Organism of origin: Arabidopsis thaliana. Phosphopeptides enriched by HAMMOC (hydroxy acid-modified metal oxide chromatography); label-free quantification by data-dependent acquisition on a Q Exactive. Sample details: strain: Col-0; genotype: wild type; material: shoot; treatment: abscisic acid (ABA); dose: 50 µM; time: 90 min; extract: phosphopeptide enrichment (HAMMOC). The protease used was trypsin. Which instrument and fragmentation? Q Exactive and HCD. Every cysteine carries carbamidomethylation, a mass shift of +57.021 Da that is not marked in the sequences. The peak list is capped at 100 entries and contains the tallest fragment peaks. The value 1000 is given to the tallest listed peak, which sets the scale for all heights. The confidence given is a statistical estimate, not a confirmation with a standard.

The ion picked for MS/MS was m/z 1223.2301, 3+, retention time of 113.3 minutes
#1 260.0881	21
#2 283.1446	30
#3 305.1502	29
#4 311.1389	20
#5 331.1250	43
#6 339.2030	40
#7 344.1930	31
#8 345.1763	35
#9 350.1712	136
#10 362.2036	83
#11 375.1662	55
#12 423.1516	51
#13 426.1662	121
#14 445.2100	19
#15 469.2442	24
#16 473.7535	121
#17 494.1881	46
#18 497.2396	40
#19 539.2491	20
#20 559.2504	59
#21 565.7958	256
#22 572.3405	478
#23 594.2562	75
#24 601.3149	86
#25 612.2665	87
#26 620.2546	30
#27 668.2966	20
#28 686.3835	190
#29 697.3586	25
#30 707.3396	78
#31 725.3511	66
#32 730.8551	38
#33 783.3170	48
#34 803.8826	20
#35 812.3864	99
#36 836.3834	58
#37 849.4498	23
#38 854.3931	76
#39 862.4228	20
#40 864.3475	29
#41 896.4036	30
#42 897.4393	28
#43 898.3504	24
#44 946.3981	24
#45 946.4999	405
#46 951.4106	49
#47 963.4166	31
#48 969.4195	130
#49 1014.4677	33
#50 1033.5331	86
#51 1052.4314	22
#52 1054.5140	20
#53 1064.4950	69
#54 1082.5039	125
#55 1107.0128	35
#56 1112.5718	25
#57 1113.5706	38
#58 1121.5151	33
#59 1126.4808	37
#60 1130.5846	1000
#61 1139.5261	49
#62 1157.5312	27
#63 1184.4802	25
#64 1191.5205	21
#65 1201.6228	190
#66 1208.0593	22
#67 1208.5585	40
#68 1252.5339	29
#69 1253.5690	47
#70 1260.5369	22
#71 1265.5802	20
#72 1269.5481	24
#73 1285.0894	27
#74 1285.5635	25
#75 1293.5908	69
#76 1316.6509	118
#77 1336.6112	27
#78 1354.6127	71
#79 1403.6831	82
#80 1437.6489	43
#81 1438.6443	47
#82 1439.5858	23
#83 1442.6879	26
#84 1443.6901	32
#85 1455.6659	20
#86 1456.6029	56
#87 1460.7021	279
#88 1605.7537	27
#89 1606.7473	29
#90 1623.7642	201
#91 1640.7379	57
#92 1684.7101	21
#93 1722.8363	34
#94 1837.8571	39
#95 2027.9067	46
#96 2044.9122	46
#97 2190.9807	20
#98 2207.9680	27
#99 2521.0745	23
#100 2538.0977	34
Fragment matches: 362.2036: y(3) | 572.3405: y(5) | 686.3835: y(6) | 849.4498: y(7) | 946.4999: y(8) | 473.7535: y(8)++ | 1033.5331: y(9) | 1130.5846: y(10) | 565.7958: y(10)++ | 1201.6228: y(11) | 601.3149: y(11)++ | 1316.6509: y(12) | 1403.6831: y(13) | 1460.7021: y(14) | 730.8551: y(14)++ | 1623.7642: y(15) | 812.3864: y(15)++ | 1722.8363: y(16) | 1837.8571: y(17) | 1014.4677: y(18)++ | 1107.0128: y(20)++ | 1157.5312: y(21)++ | 1208.0593: y(22)++ | 1293.5908: y(24)++ | 350.1712: b(3) | 497.2396: b(4) | 612.2665: b(5) | 725.3511: b(6) | 854.3931: b(7) | 969.4195: b(8) | 1082.5039: b(9) | 1139.5261: b(10) | 1253.5690: b(11) | 1354.6127: b(12) | 1455.6659: b(13) | 1640.7379: b(15) | 2044.9122: b(18) | 2207.9680: b(19) | 2538.0977: b(23) | 344.1930: y(3)-H2O | 345.1763: y(3)-NH3 | 1112.5718: y(10)-H2O | 1442.6879: y(14)-H2O | 1605.7537: y(15)-H2O | 1606.7473: y(15)-NH3 | 1285.0894: y(24)-NH3++ | 594.2562: b(5)-H2O | 707.3396: b(6)-H2O | 836.3834: b(7)-H2O | 951.4106: b(8)-H2O | 1064.4950: b(9)-H2O | 1121.5151: b(10)-H2O | 1336.6112: b(12)-H2O | 1437.6489: b(13)-H2O | 1438.6443: b(13)-NH3 | 2521.0745: b(23)-NH3 | 469.2442: a(4) | 697.3586: a(6) | 1054.5140: a(9) | 260.0881: internal GSD | 283.1446: internal YF-CO | 311.1389: internal YF | 331.1250: internal GSDA | 339.2030: internal PLQ | 375.1662: internal PYN | 423.1516: internal YGSD | 426.1662: internal YFD | 445.2100: internal PSPY | 539.2491: internal YFDL | 559.2504: internal PSPYN | 1208.5585: y(22)++ 13C | 1443.6901: y(14)-H2O 13C
Rank 1: SVYFDLEDLGNTTGQW(+3.99)DVYGSDAPSPYNPLQSK - good
Mods: oxidation to kynurenine on W16
Formula: C163H235N39O58
Theoretical neutral mass: 3666.6638 Da
Intensity explained: 89%
Cleavages seen: 26 of 32
Measured neutral mass: 3666.668 Da
Order not shown by the fragments: S1-Y3, G14-Q15, P29-L30, Q31-K33